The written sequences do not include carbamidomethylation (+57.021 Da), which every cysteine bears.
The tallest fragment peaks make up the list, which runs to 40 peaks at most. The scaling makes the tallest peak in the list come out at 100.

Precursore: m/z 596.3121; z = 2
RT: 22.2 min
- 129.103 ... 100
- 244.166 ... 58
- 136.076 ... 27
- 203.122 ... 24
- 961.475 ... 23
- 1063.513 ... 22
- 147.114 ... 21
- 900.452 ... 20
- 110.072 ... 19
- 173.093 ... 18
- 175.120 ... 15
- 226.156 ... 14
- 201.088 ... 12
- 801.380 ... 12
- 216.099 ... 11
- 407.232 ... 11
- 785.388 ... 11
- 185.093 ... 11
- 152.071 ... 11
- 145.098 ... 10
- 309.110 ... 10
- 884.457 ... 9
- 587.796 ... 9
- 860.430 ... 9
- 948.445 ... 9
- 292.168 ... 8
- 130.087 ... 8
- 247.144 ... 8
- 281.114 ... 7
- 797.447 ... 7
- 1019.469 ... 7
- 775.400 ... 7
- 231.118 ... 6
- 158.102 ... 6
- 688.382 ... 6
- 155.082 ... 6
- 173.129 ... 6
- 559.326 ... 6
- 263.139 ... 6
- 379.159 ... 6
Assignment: no confident match
Precursor neutral mass: 1190.610 Da

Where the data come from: Species of origin: Homo sapiens. The peptides come from proteins digested with trypsin. Mass spectrometer: Q Exactive. Fragmentation method: HCD.